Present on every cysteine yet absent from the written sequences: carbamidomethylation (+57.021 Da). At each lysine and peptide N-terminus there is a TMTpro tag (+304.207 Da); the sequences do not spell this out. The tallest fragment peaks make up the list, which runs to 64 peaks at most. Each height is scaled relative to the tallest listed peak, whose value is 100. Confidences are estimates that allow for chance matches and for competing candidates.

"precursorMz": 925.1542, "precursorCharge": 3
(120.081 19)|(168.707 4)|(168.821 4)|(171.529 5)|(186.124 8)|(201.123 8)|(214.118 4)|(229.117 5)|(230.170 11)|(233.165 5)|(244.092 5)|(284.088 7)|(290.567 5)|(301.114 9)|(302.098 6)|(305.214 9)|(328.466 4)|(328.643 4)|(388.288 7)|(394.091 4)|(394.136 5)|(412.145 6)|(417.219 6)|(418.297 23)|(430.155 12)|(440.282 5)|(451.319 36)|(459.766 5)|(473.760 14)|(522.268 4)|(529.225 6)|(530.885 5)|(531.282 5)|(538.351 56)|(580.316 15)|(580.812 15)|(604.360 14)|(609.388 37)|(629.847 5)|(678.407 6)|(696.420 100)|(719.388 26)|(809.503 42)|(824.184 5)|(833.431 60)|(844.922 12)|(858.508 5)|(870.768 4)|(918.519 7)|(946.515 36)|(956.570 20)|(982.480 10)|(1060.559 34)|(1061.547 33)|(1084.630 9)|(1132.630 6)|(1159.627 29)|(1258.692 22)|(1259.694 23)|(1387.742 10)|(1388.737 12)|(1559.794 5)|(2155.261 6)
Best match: LGEDNINVVEGN[Deamidated]EQFISASK isolated at M+1
Est. probability: 0.90
Close rivals: nothing close
Mods: deamidation on N12; Elemental formula: C108[13C]14H196N26[15N]4O42; Calculated mass: 2771.4474 Da; Matched intensity: 74%; From protein: Serine protease 1 (PRSS1, P00760); Location: 73-92; Species: Bos taurus; Residues whose order the peaks leave open: G2-E3, G11-N12
Fragment annotation: 451.319 is y1; 538.351 is y2; 609.388 is y3; 696.420 is y4; 809.503 is y5; 956.570 is y6; 1084.630 is y7; 418.297 is b1; 604.360 is b3; 719.388 is b4; 833.431 is b5; 946.515 is b6; 1060.559 is b7; 1159.627 is b8; 1258.692 is b9; 1387.742 is b10; 1559.794 is b12; 678.407 is y4-H2O; 918.519 is a6; 186.124 is internal-NV-CO; 201.123 is internal-IS; 214.118 is internal-NV; 229.117 is internal-VE; 284.088 is internal-GED-H2O; 302.098 is internal-GED; 430.155 is internal-GN[Deamidated]EQ; 120.081 is imm F; 305.214 is cleaved tag; 1259.694 is b9 iso1; 1388.737 is b10 iso1

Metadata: Organism: Homo sapiens. The peptides come from proteins digested with trypsin. Instrument: Orbitrap Exploris 480 (fragmentation by HCD).